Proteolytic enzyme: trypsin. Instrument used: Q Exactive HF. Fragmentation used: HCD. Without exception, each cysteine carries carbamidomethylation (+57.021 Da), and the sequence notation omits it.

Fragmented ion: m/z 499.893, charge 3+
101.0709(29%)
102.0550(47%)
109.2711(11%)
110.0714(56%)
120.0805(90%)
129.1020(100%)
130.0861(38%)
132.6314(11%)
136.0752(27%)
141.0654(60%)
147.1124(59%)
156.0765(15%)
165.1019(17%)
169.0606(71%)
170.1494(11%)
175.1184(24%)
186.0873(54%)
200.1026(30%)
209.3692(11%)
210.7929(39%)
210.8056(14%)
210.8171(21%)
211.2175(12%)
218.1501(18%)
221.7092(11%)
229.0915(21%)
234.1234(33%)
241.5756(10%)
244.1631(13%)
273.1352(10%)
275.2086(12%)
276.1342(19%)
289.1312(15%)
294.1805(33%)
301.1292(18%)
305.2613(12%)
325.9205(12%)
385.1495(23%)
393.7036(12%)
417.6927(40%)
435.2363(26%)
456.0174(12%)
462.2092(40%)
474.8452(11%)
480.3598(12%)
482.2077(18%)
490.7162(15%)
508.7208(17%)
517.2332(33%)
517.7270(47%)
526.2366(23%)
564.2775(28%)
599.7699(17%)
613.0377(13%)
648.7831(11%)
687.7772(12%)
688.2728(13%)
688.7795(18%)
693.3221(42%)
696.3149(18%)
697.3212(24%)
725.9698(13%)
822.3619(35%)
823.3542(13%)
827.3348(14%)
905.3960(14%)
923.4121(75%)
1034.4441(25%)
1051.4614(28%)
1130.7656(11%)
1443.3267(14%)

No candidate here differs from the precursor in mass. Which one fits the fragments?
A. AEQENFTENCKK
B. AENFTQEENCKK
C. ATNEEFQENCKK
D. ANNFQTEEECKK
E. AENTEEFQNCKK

The answer is D, ANNFQTEEECKK.

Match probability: 99%
Marked peaks: {"y(1)": 147.11, "y(2)": 275.21, "y(3)": 435.24, "y(4)": 564.28, "y(5)": 693.32, "y(6)": 822.36, "y(7)": 923.41, "y(7)++": 462.21, "y(8)": 1051.46, "y(8)++": 526.24, "y(9)++": 599.77, "b(2)": 186.09, "y(1)-H2O": 129.10, "y(1)-NH3": 130.09, "y(7)-H2O": 905.40, "y(8)-NH3": 1034.44, "y(8)-H2O++": 517.23, "y(8)-NH3++": 517.73, "b(2)-NH3": 169.06, "int(NN)": 229.09, "int(FQ)": 276.13, "int(CK)": 289.13, "Q immonium": 101.07, "E immonium": 102.06, "F immonium": 120.08}